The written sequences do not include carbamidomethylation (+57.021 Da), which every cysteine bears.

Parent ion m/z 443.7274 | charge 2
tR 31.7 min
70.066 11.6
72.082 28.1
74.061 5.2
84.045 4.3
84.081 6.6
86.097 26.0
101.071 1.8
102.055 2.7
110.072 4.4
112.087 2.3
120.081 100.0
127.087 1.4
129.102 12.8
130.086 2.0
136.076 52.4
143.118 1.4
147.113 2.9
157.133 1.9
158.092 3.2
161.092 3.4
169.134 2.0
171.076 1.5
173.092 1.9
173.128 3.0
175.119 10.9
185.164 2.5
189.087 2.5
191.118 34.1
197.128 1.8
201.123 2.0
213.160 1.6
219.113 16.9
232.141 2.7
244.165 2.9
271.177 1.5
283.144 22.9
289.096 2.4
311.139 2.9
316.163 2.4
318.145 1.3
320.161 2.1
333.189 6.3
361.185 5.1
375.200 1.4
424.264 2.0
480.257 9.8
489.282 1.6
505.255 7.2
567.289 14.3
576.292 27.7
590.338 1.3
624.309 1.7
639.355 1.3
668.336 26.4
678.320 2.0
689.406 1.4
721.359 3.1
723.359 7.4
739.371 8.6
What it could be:
1. FATSFTGR 0.90
PTMs: none; Calculated monoisotopic mass: 885.4345 Da; Error: +6.5 ppm; Intensity explained: 50%; Measured neutral mass: 885.440 Da; Stretches of unproven order: none
Fragment assignments:
175.119: y1
232.141: y2
333.189: y3
480.257: y4
567.289: y5
668.336: y6
739.371: y7
219.113: b2
320.161: b3
158.092: y1-NH3
316.163: y3-NH3
721.359: y7-H2O
361.185: y7-H2O++
191.118: a2
161.092: internal TS-CO
171.076: internal TS-H2O
173.092: internal AT
189.087: internal TS
74.061: imm T
112.087: imm R-NH3
120.081: imm F

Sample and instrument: Species: Myxococcus xanthus DK 1622. Sample details: strain: DK1622 derivative. The digest was prepared with trypsin. The peptides were measured on Q Exactive.